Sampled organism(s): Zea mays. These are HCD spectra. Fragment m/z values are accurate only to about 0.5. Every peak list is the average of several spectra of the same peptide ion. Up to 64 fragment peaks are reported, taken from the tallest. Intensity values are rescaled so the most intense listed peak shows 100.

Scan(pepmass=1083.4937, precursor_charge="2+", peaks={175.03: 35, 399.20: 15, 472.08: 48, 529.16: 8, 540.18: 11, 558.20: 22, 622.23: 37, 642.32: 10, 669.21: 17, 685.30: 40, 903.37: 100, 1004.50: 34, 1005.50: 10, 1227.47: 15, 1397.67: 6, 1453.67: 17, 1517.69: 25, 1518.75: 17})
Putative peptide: N(+0.98)GVEALGSM(+15.99)GNDTPLAVM(+15.99)SNR, highly likely
Modifications: deamidation on N1, oxidation on M9 and oxidation on M18 | Calculated mass: 2164.9729 Da | Intensity explained: 59%
Ions assigned:
m/z 175.03: y1
m/z 622.23: y5
m/z 903.37: y8
m/z 1004.50: y9
m/z 472.08: b5
m/z 642.32: b7
m/z 1005.50: y9 isotope